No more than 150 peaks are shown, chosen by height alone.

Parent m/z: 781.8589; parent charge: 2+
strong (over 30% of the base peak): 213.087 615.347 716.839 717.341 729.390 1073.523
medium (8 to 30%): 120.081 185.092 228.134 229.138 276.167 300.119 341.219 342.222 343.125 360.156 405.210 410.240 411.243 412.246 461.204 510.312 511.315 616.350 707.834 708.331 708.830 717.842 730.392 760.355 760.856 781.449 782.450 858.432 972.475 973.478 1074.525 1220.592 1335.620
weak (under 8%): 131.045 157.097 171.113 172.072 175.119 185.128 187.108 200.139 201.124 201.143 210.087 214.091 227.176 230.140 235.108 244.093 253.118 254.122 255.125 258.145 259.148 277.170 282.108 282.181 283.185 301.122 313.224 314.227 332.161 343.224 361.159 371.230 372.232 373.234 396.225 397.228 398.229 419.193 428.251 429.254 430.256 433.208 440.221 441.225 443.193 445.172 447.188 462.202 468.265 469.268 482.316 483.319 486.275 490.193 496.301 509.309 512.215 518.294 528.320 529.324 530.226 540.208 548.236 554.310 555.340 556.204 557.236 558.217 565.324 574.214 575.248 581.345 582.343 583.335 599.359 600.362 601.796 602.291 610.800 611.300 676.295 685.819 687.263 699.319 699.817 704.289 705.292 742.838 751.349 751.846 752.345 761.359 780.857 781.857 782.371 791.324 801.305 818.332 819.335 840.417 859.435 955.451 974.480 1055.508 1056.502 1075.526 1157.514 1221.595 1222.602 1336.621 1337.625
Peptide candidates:
  [+43.0058]-SPDFTNENPLETR - near certain
Modified residues: carbamylation on the N-terminus | Formula: C65H99N19O26 | Source protein: Sodium/potassium-transporting ATPase subunit alpha-1 (ATP1A1, P05023) | Protein positions: 228-240 | Taxon: Homo sapiens
Peaks accounted for: {"716.84": "y12(2+)", "717.34": "y12(2+) M+1", "615.35": "y5", "213.09": "int(PD)", "1073.52": "y9", "729.39": "y6", "276.17": "y2", "972.48": "y8", "708.33": "y12-NH3(2+)", "717.84": "y12(2+) M+2", "858.43": "y7", "360.16": "int(PDF)", "1074.53": "y9 M+1", "707.83": "y12-H2O(2+)", "1220.59": "y10", "405.21": "y3", "973.48": "y8 M+1", "120.08": "imm(F)", "1335.62": "y11", "616.35": "y5 M+1", "185.09": "int(PD-CO)", "461.20": "int(PDFT)", "343.13": "b3", "730.39": "y6 M+1", "708.83": "y12-NH3(2+) M+1", "175.12": "y1", "704.29": "int(PDFTNE)", "1221.60": "y10 M+1", "859.44": "y7 M+1", "1336.62": "y11 M+1", "575.25": "int(PDFTN)", "1075.53": "y9 M+2", "1056.50": "y9-NH3", "462.20": "a4", "361.16": "int(PDF) M+1", "214.09": "int(PD) M+1", "705.29": "int(PDFTNE) M+1", "277.17": "y2 M+1", "611.30": "y10(2+) M+1", "974.48": "y8 M+2", "490.19": "b4", "610.80": "y10(2+)", "955.45": "y8-NH3", "210.09": "b2-H2O", "518.29": "y4", "1222.60": "y10 M+2", "840.42": "y7-H2O", "1337.63": "y11 M+2", "244.09": "int(NE)", "602.29": "y10-NH3(2+)", "1055.51": "y9-H2O", "131.05": "b1", "781.86": "parent(2+)", "601.80": "y10-H2O(2+)"}

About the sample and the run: The sample comes from Homo sapiens. Sample conditions: material: cells; strain: 143B.TK- and its rho0 derivative (mixed); method: SILAC labelling, Q Exactive; silac mix: rho0 cells versus parental 143B.TK- cells. The digest was prepared with trypsin. The data were collected using HCD fragmentation.